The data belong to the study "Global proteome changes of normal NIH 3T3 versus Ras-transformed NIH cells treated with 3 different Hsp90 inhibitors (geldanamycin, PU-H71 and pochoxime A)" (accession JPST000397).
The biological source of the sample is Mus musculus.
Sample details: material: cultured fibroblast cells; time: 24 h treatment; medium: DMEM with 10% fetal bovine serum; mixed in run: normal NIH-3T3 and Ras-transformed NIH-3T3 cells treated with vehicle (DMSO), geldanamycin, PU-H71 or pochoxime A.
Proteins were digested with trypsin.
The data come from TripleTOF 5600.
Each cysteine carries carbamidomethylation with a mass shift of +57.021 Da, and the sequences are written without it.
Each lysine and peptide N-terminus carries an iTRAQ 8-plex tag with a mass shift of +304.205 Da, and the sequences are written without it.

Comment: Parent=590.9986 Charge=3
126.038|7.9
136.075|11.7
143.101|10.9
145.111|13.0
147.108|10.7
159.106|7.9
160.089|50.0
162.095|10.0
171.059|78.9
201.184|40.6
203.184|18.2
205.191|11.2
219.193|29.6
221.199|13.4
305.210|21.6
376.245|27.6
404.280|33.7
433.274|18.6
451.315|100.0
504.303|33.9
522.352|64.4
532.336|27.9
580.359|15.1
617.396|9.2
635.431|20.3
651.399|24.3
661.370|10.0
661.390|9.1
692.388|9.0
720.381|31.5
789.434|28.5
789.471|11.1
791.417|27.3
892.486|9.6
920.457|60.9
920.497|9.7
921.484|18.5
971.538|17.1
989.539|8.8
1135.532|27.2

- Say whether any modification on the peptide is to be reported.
  No reportable modification.

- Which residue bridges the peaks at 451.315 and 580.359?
  The observed gap, 129.044, agrees with the residue mass of glutamate (E), 129.043.

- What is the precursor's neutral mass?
  A neutral mass of 1769.974 Da follows from (m/z − 1.00728) × 3.

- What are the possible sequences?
  VQEQLSMAEK (prob. 0.99)

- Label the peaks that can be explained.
  451.32: y1 | 404.28: b1 | 789.43: b4 | 532.34: b2 | 651.40: y3 | 305.21: intact tag | 971.54: b6-H2O | 580.36: y2 | 661.37: b3 | 989.54: b6

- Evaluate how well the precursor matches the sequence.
  The calculated m/z is 591.0008, so the error is -3.8 ppm.